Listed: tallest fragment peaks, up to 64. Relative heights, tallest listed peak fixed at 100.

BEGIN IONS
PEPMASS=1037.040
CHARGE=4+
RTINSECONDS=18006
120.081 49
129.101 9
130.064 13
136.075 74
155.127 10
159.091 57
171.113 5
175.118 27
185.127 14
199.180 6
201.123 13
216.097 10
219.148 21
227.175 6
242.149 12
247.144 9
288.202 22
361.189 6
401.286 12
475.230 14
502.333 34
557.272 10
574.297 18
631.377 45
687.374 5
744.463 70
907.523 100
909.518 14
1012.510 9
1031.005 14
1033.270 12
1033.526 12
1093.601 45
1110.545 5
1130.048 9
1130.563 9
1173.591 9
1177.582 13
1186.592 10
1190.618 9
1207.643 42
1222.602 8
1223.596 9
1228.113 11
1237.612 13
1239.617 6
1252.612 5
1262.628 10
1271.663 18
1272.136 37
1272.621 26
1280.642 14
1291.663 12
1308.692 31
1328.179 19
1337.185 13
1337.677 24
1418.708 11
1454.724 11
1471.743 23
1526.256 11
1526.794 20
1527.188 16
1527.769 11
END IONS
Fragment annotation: y1 = 175.12; y2 = 288.20; y3 = 401.29; y4 = 502.33; y5 = 631.38; y6 = 744.46; y7 = 907.52; y8 = 1093.60; y9 = 1207.64; y10 = 1308.69; y11 = 1471.74; b2 = 247.14; b3 = 361.19; b4 = 475.23; b5 = 574.30; b6 = 687.37; b18²⁺ = 1031.01; b20²⁺ = 1130.05; b21²⁺ = 1186.59; b23²⁺ = 1280.64; b24²⁺ = 1337.19; b25²⁺ = 1418.71; b27²⁺ = 1526.26; y9-NH3 = 1190.62; y10-NH3 = 1291.66; y11-NH3 = 1454.72; b5-NH3 = 557.27; b21-H2O²⁺ = 1177.58; b22-H2O²⁺ = 1228.11; b23-NH3²⁺ = 1272.14; b24-H2O²⁺ = 1328.18; a2 = 219.15; internal LL-CO = 199.18; internal SL = 201.12; internal TN = 216.10; internal LL = 227.18; internal LQ = 242.15; imm. F = 120.08; imm. Y = 136.08; imm. W = 159.09; b24²⁺ M+1 = 1337.68
Putative IDs:
- VFNNVLLQQTQHLDSHGEPTITSLYTNWYLETLLR at M+1: 0.90
Modified residues: none; Calculated monoisotopic mass: 4143.1065 Da; Bonds covered: 20 of 34; Taxon: Homo sapiens; Neutral mass: 4144.131 Da (M+1 peak)

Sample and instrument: Sampled organism(s): Homo sapiens. The sample: material: cells. Cleaved with trypsin. Fragmentation by HCD.